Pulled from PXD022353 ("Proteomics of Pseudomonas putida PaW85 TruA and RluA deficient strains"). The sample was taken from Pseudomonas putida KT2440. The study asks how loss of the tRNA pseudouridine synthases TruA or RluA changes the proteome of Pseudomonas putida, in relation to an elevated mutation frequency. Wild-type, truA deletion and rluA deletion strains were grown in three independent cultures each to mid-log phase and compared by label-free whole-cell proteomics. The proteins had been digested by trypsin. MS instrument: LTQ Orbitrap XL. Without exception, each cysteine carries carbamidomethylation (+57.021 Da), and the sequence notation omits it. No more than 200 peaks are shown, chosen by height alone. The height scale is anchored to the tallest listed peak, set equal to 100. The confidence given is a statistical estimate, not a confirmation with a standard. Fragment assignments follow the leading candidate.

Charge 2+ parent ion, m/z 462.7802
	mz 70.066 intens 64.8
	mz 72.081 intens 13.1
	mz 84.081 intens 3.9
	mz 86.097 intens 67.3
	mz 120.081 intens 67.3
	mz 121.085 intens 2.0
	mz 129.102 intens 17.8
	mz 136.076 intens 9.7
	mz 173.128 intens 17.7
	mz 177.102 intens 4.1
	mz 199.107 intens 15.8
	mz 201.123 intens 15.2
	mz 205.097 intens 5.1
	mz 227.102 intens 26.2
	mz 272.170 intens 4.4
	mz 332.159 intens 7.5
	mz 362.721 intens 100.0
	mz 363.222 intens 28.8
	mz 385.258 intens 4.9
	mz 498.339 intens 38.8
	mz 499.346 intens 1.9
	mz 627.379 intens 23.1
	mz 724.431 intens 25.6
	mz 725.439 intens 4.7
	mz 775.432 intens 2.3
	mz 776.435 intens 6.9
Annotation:
mz,ion
272.170,y2+ +PR
385.258,y3+ +L
498.339,y4+ +L
627.379,y5+ +E
724.431,y6+ +P
362.721,y6++
201.123,b2+ +LS
173.128,a2+
199.107,int PE-CO
227.102,int PE
70.066,immonium P
86.097,immonium L/I
363.222,y6++ isotope
499.346,y4+ isotope
725.439,y6+ isotope
Putative IDs:
- LSPELLPR (99%)
PTMs: none
Theoretical neutral mass: 923.5440 Da
Error: +2.0 ppm
Share of listed intensity explained: 76%
Cleavages seen: 5 of 7
From protein: Toxin secretion ATP-binding protein (paxB, Q88RG3)
Protein positions: 53-60
Organism: Pseudomonas putida
Stretches of unproven order: L1-S2, P7-R8